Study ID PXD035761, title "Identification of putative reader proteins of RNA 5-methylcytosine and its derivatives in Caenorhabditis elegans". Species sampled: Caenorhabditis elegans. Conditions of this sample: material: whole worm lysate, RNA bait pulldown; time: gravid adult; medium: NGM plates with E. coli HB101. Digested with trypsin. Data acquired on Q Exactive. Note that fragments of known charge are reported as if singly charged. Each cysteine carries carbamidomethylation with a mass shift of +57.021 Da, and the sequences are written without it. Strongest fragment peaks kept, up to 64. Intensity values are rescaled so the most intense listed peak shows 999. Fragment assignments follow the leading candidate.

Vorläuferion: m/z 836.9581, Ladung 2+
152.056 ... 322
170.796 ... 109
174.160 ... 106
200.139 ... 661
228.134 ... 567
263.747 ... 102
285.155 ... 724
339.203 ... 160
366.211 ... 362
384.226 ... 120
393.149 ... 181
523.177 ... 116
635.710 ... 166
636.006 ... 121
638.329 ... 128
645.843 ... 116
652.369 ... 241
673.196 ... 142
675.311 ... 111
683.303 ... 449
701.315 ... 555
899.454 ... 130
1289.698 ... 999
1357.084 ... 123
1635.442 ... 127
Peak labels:
- 200.139: a2
- 228.134: b2
- 285.155: b3
- 366.211: b4-H2O
- 384.226: b4
- 638.329: y5
- 652.369: PLDNIV internal
- 1289.698: y11
Candidate sequences:
#1 QVGVPLDNIVVFMNK - 0.90
Formula: C76H125N19O21S | Error: -0.1 ppm | Cleavages seen: 4 of 14 | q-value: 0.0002 | Precursor neutral mass: 1671.902 Da | Residues whose order the peaks leave open: Q1-V2, P5-V10, V11-K15